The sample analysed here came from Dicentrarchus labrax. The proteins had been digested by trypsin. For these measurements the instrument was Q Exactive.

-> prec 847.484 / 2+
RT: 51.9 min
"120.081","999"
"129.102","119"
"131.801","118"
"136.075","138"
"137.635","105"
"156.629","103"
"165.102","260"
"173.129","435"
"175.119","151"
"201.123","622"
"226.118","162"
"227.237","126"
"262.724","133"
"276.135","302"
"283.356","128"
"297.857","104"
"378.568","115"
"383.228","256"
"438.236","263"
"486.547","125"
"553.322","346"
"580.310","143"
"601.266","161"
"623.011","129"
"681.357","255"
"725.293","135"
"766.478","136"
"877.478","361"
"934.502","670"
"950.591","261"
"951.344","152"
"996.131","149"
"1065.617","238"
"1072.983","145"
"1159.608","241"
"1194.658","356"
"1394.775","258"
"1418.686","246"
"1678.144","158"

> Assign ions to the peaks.
175.119 = y1 +R; 553.322 = y4 +HIQ; 950.591 = y8; 1065.617 = y9 +D; 1194.658 = y10 +E; 1394.775 = y12 +TV; 201.123 = b2 +SI; 383.228 = b4-H2O; 173.129 = a2

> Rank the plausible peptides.
SIVTVEDGKLVHIQR
Confidence: 99%
Probable second peptide in the scan: FQDSGPQGPVGSVYQK, charge 2, m/z 847.41; its peaks: 276.135 = b2; 438.236 = y3; 681.357 = y6; 877.478 = y8; 934.502 = y9; 1159.608 = y11; 1418.686 = y14